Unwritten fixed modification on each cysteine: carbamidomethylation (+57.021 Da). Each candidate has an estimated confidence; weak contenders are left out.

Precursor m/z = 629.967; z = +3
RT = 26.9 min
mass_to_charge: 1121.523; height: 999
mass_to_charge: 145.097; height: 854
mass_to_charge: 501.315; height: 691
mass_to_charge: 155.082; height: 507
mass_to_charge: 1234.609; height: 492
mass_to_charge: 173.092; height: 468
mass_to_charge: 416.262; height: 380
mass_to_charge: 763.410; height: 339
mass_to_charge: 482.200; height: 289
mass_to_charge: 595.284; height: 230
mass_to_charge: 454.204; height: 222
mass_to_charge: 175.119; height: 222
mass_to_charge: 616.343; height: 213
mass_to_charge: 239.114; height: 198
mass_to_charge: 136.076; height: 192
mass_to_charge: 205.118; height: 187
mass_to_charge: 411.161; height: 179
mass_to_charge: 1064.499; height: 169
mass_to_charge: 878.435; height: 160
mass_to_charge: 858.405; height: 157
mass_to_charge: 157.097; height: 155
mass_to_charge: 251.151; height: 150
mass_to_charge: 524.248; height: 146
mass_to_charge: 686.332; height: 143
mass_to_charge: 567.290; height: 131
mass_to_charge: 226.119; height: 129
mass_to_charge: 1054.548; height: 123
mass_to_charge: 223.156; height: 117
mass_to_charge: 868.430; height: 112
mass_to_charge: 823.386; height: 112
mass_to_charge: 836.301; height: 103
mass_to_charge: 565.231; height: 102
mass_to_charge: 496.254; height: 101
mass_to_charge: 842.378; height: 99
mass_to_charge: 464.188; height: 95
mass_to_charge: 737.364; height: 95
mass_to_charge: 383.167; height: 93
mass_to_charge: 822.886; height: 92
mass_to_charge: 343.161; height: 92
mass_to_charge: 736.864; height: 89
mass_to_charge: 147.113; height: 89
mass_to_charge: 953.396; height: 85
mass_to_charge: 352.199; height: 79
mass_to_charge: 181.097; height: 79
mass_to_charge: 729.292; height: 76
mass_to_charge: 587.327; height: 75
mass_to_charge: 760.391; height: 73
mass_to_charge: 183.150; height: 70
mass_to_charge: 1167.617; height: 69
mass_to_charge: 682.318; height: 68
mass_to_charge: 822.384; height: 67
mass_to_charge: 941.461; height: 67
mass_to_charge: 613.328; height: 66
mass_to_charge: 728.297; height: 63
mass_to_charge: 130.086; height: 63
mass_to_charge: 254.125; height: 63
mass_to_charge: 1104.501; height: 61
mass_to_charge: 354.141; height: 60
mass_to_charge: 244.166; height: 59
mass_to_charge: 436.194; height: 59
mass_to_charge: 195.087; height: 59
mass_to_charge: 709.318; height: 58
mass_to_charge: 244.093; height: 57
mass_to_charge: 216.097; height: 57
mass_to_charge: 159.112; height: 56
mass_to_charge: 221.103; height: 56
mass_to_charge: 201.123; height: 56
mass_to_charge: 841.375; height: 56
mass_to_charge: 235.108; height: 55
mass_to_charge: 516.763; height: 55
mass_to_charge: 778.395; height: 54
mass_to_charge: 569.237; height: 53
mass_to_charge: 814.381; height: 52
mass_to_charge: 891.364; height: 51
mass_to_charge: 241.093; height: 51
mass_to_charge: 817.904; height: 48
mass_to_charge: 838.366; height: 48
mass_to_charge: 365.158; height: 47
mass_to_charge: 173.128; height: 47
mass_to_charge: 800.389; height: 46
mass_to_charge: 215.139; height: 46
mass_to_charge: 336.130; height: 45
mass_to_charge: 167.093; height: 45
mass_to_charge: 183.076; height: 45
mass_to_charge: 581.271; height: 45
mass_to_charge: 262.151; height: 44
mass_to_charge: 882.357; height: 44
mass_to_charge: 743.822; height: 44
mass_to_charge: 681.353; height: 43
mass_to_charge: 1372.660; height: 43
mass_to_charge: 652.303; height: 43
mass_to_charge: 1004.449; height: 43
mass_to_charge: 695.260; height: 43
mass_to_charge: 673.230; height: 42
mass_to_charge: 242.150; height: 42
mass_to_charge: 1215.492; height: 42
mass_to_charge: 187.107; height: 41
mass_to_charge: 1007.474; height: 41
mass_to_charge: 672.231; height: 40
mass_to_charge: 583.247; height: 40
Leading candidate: ATAGDTHLGGEDFDNRLV
Certainty: 99%
Alternative assignments: nothing close
Calculated monoisotopic mass: 1886.8759 Da | Observed mass: 1886.879 Da | Order taken from the database: A1-T2, G4-D5, N15-V18
Fragment annotation:
y10: 1121.523
a2: 145.097
y4: 501.315
b2-H2O: 155.082
y11: 1234.609
b2: 173.092
y6: 763.410
y5: 616.343
int. TH: 239.114
int. GDTH: 411.161
y9: 1064.499
y7: 878.435
y16²⁺: 858.405
int. HL: 251.151
y12²⁺: 686.332
b3-H2O: 226.119
int. HL-CO: 223.156
y15²⁺ M+1: 823.386
y13²⁺ M+1: 737.364
y15²⁺: 822.886
y13²⁺: 736.864
int. THL: 352.199
y10-NH3: 1104.501
int. DTH: 354.141
int. AGD: 244.093
int. TH-H2O: 221.103
int. DTH-H2O: 336.130
y8: 1007.474

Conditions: The sample originates from Homo sapiens. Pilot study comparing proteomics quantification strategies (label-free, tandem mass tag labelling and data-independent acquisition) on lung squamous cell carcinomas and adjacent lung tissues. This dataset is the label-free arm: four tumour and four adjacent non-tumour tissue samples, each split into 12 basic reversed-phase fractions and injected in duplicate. Conditions of this sample: material: lung tissue; clinical group: lung squamous cell carcinoma tumor; method: label-free LC-MS/MS, Q Exactive, basic reversed-phase fractionation; fraction: bRPLC fraction 04. For these spectra the fragmentation method was HCD.